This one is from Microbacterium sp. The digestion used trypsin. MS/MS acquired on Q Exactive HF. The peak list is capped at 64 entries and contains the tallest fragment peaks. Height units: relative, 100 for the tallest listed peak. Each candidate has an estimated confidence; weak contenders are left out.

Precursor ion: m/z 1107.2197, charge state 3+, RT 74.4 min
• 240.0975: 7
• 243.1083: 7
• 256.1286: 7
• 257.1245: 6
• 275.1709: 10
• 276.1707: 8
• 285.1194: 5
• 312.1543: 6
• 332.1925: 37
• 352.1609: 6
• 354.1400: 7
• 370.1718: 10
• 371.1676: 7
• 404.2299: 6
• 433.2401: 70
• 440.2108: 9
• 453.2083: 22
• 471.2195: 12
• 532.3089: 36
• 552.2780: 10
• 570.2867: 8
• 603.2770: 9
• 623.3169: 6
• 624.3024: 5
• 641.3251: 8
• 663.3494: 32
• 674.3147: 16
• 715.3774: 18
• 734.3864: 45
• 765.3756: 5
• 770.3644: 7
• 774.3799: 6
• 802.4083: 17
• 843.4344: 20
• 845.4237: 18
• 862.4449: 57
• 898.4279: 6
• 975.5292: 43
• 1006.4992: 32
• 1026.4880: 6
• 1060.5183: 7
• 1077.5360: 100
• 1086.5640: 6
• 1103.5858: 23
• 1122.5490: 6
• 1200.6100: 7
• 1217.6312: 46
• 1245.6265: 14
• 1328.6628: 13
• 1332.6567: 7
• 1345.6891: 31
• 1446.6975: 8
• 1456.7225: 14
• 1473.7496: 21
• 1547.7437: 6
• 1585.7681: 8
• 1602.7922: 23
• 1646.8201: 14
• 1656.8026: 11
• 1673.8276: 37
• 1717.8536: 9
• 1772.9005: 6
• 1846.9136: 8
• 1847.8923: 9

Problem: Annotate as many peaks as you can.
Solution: 243.1083 (internal QN); 256.1286 (internal PAS); 257.1245 (internal QQ); 275.1709 (y3); 276.1707 (internal FK); 312.1543 (internal PDV); 332.1925 (y4); 370.1718 (internal PASN); 371.1676 (internal QQN); 404.2299 (b4); 433.2401 (y5); 440.2108 (internal PDVQ); 471.2195 (internal PASNT); 532.3089 (y6); 570.2867 (internal PASNTV); 603.2770 (internal PDVQY); 623.3169 (b12^2); 663.3494 (y7); 674.3147 (internal PDVQYA); 715.3774 (b7); 734.3864 (y8); 765.3756 (b15-H2O^2); 774.3799 (b15^2); 843.4344 (b8); 845.4237 (y9-NH3); 862.4449 (y9); 975.5292 (y10); 1006.4992 (b9); 1060.5183 (b10-NH3); 1077.5360 (b10); 1086.5640 (y11-NH3); 1103.5858 (y11); 1200.6100 (y12-NH3); 1217.6312 (y12); 1245.6265 (b12); 1328.6628 (y13-NH3); 1332.6567 (b13); 1345.6891 (y13); 1446.6975 (b14); 1456.7225 (y14-NH3); 1473.7496 (y14); 1547.7437 (b15); 1585.7681 (y15-NH3); 1602.7922 (y15); 1646.8201 (b16); 1656.8026 (y16-NH3); 1673.8276 (y16); 1717.8536 (b17); 1772.9005 (y17)

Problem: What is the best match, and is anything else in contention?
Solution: AGFKPDVQYAPASNTVAEQQNQIQAMVTGGAK (99%)

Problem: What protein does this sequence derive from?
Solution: Sugar ABC transporter substrate-binding protein (xylF, A0A4Y4BA09, Microbacterium maritypicum), residues 73 to 104.

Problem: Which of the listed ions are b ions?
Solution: b4, b7, b8, b9, b10, b12, b13, b14, b15, b16 and b17.

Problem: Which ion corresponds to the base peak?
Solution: For m/z 1077.5360, the assignment is b10: the first 10 residues (AGFKPDVQYA), charge 1+.

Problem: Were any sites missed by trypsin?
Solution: Missed sites: 0.